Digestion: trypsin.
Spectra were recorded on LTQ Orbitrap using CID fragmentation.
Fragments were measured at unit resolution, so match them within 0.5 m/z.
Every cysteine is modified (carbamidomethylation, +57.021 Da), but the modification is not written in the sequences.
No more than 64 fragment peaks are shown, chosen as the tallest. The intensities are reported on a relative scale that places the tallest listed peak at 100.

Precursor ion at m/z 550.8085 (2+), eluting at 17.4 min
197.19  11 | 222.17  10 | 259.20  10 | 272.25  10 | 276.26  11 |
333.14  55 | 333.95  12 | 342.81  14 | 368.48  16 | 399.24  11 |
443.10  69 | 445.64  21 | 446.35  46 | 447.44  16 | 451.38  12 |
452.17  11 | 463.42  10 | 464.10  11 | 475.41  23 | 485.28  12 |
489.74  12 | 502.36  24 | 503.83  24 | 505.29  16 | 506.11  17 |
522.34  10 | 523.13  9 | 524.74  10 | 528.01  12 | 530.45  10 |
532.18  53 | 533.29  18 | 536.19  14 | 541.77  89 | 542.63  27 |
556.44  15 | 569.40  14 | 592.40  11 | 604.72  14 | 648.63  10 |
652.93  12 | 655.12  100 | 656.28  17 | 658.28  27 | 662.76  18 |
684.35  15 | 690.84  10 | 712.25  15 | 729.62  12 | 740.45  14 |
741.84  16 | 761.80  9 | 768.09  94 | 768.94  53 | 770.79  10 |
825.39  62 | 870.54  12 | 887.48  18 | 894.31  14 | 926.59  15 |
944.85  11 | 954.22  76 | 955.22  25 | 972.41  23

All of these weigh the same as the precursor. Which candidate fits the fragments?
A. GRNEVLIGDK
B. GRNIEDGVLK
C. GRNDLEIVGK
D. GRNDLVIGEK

D fits best. Ion types: b and y; matched: 4 for A, 4 for B, 8 for C and 12 for D.

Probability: 99%
Matched peaks: 276.26: y(2), 333.14: y(3), 443.10: b(4), 446.35: y(4), 447.44: y(4) M+1, 522.34: y(9)++, 541.77: p-H2O++, 655.12: b(6), 656.28: b(6) M+1, 658.28: y(6), 825.39: b(8), 887.48: y(8), 954.22: b(9), 955.22: b(9) M+1